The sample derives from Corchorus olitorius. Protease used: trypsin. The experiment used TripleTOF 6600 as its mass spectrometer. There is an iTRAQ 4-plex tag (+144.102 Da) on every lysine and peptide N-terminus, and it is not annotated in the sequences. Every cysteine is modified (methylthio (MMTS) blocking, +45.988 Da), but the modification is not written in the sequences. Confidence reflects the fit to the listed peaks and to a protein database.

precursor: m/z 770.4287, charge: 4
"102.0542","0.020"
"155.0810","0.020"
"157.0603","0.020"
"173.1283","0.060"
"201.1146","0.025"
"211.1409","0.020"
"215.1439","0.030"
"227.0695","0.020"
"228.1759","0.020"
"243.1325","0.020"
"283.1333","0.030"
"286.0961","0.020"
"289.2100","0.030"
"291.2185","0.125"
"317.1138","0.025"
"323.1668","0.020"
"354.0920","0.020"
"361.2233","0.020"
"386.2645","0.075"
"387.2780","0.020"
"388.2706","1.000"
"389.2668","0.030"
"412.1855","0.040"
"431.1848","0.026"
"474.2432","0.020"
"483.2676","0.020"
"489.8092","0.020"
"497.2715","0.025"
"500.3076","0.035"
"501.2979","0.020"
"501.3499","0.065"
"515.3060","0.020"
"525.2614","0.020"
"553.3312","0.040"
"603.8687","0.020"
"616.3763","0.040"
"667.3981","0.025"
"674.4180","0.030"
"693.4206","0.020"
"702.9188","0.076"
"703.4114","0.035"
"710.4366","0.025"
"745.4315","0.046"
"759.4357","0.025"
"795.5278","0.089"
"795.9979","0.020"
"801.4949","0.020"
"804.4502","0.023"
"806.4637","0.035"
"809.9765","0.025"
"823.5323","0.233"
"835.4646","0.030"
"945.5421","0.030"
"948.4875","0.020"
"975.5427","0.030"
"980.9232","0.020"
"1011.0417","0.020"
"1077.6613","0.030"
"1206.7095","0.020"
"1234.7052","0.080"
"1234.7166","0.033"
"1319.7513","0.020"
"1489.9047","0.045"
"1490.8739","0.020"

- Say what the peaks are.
  291.2185,y1 +K
388.2706,y2 +P
501.3499,y3 +L
616.3763,y4 +D
745.4315,y5 +E
945.5421,y7 +SL
500.3076,b3 +AQR
710.4366,b5 +PL
823.5323,b6 +I
553.3312,b9^2+ +PGQ
1234.7052,b10 +E
702.9188,b12^2+ +LG
759.4357,b13^2+ +I
809.9765,b14^2+ +T
975.5427,b17^2+ +SDE
1011.0417,b18^2+ +A
693.4206,b5-17
1206.7095,a10
155.0810,internal PG
243.1325,internal EL
412.1855,internal PGQE
102.0542,immonium E

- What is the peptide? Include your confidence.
  AQRPLIPGQELGITSDEALSLEDLPK (very high)

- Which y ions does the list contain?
  y1, y2, y3, y4, y5 and y7.

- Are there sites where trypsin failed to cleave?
  There are none.